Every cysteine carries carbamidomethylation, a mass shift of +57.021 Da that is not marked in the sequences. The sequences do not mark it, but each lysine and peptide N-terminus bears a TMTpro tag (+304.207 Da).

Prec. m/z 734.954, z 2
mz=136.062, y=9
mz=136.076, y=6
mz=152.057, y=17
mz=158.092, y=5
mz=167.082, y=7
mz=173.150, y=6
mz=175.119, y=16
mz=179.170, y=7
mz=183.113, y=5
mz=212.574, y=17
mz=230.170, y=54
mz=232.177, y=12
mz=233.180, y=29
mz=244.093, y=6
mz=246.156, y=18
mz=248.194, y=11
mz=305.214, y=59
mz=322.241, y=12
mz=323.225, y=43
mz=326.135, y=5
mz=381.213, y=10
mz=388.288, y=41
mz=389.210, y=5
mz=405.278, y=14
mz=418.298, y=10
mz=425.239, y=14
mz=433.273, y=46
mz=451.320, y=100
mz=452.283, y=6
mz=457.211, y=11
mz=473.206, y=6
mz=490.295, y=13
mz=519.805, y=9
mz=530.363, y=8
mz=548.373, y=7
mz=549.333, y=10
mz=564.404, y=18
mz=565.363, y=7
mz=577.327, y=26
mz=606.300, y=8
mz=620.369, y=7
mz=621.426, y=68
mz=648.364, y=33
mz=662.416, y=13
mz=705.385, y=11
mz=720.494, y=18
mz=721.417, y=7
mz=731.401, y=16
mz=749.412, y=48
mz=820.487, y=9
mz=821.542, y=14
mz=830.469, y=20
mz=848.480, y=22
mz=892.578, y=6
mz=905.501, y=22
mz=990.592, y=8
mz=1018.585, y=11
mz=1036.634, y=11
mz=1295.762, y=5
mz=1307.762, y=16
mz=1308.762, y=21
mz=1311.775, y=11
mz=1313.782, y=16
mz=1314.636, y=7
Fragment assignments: 305.21 [cleaved tag]; 405.28 [a1]; 433.27 [b1]; 451.32 [y1]; 490.30 [b2]; 549.33 [a3]; 564.40 [y2]; 577.33 [b3]; 620.37 [a4]; 621.43 [y3]; 648.36 [b4]; 720.49 [y4]; 721.42 [a5]; 731.40 [b5-H2O]; 749.41 [b5]; 820.49 [a6]; 821.54 [y5]; 830.47 [b6-H2O]; 848.48 [b6]; 892.58 [y6]; 905.50 [b7]; 990.59 [a8]; 1018.59 [b8]; 1036.63 [y8]
Candidates:
#1 QGSATVGLK - near certain, 99%
Taxon: Mus musculus; Neutral mass: 1467.893 Da

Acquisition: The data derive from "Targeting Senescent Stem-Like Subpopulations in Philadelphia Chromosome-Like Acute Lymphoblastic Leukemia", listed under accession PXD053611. This one is from Mus musculus. Experimental condition: run type: fraction series; material: leukemia cells from xenograft; health: CRLF2-rearranged Ph-like B-cell acute lymphoblastic leukemia; treatment: ruxolitinib in vivo; extract: TiO2 phosphopeptide enrichment; mixed channels: ruxolitinib 0, 3, 7, 28, 56 days in two xenograft models; fraction: 19. Peptides were produced with trypsin as the protease. Peptides were fragmented with HCD and the spectra were recorded on Q Exactive HF.